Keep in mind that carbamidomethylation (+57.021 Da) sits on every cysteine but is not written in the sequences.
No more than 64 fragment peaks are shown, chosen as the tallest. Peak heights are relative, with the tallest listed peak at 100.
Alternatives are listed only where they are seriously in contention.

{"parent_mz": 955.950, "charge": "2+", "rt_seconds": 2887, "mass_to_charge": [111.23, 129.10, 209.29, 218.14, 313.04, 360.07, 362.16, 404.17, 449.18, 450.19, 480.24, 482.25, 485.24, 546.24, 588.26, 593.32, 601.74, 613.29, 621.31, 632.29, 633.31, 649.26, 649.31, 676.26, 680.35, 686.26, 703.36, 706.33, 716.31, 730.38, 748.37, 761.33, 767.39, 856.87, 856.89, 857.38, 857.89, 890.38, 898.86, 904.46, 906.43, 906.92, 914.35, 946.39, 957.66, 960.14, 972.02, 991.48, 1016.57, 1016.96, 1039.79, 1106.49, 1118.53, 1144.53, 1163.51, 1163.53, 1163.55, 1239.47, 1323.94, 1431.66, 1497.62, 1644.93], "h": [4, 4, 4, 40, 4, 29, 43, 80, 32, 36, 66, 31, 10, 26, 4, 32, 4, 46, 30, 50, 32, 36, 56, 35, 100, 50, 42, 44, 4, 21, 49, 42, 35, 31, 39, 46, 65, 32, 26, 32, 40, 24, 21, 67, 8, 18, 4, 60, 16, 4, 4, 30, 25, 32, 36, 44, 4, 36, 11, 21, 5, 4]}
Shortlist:
1. VVSTDFVGDSHSSIFDAK - good, 90%
Modified residues: none
Theoretical neutral mass: 1909.9058 Da
Explained intensity: 35%
Bonds covered: 11 of 17
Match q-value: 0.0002
Termini: one end was not made by the enzyme
Residues the ladder does not order: S3-F6, F15-K18
Peak labels:
m/z 680.35: y6
m/z 480.24: y4
m/z 991.48: y9
m/z 649.31: b6
m/z 748.37: b7
m/z 1163.53: y11
m/z 906.43: y17++
m/z 856.89: y16++
m/z 767.39: y7
m/z 1144.53: b11
m/z 593.32: y5
m/z 904.46: y8
m/z 1106.49: y10
m/z 730.38: b7-H2O
m/z 1431.66: b14
m/z 129.10: y1-H2O

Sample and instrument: Sample details: organism: Macaca fascicularis; material: sperm. Peptides were generated by digestion with trypsin. Note that the instrument was timsTOF Pro.